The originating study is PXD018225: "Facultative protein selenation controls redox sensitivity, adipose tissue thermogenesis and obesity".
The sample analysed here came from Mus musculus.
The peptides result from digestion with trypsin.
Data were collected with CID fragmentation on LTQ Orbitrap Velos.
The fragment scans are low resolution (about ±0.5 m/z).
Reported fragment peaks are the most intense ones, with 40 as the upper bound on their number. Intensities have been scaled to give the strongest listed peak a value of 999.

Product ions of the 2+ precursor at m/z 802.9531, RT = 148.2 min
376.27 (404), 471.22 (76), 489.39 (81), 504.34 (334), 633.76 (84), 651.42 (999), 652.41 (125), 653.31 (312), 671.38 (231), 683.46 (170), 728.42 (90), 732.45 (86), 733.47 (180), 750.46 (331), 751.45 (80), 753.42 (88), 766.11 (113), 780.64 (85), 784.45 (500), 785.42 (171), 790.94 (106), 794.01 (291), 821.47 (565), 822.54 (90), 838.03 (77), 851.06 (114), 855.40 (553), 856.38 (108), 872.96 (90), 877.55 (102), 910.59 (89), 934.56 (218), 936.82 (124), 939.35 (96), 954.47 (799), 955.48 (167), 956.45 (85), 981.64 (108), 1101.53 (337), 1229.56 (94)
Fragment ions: 376.27 [y1+ +K[TMT6plex]]; 504.34 [y2+ +Q]; 651.42 [y3+ +F]; 750.46 [y4+ +V]; 821.47 [y5+ +A]; 934.56 [y6+ +I]; 471.22 [b3+ +C[Nethylmaleimide]IE]; 671.38 [b5+ +SL]; 784.45 [b6+ +I]; 855.40 [b7+ +A]; 954.47 [b8+ +V]; 1101.53 [b9+ +F]; 1229.56 [b10+ +Q]; 732.45 [y4-H2O+]; 733.47 [y4-NH3+]; 653.31 [b5-H2O+]; 794.01 [p-H2O++]; 652.41 [y3+ iso1]; 751.45 [y4+ iso1]; 785.42 [b6+ iso1]; 822.54 [y5+ iso1]; 856.38 [b7+ iso1]; 955.48 [b8+ iso1]
Ranking: {"C[Nethylmaleimide]IESLIAVFQK[TMT6plex]": "99%"}
Modified residues: N-ethylmaleimide on C1 and a TMT 6/10/11-plex tag on K11 | Elemental formula: C71[13C]4H122N15[15N]O20S | Theoretical neutral mass: 1603.8847 Da | Mass error: +4.4 ppm | Cleavages seen: 7 of 10 | Protein: Protein S100-A11 (S100a11, P50543) | Residues: 8-18 | Taxon: Mus musculus